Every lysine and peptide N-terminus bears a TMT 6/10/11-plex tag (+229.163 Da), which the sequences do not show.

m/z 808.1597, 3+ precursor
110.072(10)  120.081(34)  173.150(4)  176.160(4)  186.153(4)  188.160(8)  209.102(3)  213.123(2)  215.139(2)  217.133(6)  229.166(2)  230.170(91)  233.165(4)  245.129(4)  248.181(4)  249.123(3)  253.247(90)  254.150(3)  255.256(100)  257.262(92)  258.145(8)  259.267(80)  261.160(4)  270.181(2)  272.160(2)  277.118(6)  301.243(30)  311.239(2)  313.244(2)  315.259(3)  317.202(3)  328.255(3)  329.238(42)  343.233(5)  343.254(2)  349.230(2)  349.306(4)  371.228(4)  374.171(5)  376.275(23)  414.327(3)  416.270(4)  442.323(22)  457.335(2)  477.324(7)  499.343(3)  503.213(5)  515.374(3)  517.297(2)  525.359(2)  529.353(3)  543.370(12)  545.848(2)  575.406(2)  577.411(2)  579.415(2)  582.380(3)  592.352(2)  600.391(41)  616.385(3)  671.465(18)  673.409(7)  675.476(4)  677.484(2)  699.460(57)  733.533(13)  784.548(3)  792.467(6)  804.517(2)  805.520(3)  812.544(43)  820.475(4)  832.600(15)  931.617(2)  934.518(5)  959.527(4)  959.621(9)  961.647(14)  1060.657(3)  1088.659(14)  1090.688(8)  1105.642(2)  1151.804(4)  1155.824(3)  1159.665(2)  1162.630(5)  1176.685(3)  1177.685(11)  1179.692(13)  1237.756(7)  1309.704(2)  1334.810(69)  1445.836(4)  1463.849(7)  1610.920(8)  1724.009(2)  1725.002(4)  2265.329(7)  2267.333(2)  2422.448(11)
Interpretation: VLTGVLFEPFEEVKK
Estimated probability: 0.99
PTMs: only the fixed ones | Molecular formula: C107[13C]12H191N20[15N]3O29 | Calculated monoisotopic mass: 2421.4492 Da | Share of listed intensity explained: 53% | Bonds covered: 14 of 14 | Organism: Pisum sativum | Neutral mass: 2421.457 Da
Assigned peaks: y1 at 376.275, y2 at 733.533, y3 at 832.600, y4 at 961.647, y5 at 1090.688, y5++ at 545.848, y6 at 1237.756, y7 at 1334.810, y8 at 1463.849, y9 at 1610.920, y10 at 1724.009, b1 at 329.238, b2 at 442.323, b3 at 543.370, b4 at 600.391, b5 at 699.460, b6 at 812.544, b7 at 959.621, b8 at 1088.659, y8-H2O at 1445.836, b3-H2O at 525.359, b4-H2O at 582.380, a1 at 301.243, a2 at 414.327, a3 at 515.374, a5 at 671.465, a6 at 784.548, a7 at 931.617, a8 at 1060.657, parent at 2422.448, int(LTG-H2O) at 254.150, int(TGV) at 258.145, int(GVL) at 270.181, int(LTG) at 272.160, int(LTGV) at 371.228, int(FEP) at 374.171, int(EPFE) at 503.213, imm F at 120.081, intact tag at 230.170, y10 iso1 at 1725.002

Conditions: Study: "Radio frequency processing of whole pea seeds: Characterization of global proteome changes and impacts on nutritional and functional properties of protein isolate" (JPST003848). The analysed material came from Lathyrus oleraceus subsp. oleraceus. Sample details: material: seed protein isolate. Cleaved with trypsin. Note that the instrument was Q Exactive.